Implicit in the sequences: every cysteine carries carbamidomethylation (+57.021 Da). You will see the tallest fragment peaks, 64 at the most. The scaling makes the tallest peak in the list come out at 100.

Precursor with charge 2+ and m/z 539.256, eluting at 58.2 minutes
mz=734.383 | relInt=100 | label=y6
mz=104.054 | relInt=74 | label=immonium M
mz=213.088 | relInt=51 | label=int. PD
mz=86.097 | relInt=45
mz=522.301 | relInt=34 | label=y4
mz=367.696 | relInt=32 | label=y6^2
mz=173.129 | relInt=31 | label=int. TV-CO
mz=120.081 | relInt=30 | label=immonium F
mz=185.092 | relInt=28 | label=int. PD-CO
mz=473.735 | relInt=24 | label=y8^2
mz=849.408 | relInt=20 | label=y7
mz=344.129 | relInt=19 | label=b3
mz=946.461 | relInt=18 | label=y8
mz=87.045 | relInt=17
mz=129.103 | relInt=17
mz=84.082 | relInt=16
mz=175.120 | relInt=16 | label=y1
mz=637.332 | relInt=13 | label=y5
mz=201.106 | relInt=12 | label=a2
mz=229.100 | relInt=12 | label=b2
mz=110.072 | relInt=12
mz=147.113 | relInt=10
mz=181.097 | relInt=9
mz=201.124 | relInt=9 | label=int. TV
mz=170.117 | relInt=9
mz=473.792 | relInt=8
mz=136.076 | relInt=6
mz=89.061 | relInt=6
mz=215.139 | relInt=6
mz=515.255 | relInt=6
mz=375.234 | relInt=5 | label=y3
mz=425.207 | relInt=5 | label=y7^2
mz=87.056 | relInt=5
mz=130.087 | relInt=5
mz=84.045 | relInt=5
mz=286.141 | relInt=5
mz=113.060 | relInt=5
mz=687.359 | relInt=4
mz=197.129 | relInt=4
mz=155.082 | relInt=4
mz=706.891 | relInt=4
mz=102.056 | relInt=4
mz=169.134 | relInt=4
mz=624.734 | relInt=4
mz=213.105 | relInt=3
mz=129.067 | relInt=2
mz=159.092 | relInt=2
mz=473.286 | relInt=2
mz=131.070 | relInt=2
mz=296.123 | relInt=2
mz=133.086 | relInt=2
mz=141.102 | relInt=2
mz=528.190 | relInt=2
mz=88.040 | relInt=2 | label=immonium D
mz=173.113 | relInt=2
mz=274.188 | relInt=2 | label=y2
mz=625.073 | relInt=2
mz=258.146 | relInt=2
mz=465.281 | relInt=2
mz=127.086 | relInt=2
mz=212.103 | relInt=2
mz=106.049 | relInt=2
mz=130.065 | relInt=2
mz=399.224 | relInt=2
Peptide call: MPDPDFTVR
ID confidence: 0.99
Modifications: none
Elemental formula: C47H72N12O15S
Intensity explained: 68%
Backbone bonds with an ion: 8 of 8
Organism: Homo sapiens
Observed mass: 1076.497 Da
Order taken from the database: none

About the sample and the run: The biological source of the sample is Homo sapiens. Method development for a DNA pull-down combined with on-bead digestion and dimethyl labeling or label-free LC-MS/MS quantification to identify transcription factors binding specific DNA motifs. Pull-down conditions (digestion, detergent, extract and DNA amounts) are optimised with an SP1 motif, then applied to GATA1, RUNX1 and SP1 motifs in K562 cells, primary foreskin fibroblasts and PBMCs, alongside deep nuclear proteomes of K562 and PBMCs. Experimental condition: treatment: SP1 motif DNA; method: label-free; digestion: trypsin and LysC. The protein sample was treated with trypsin for digestion. Ions fragmented via HCD.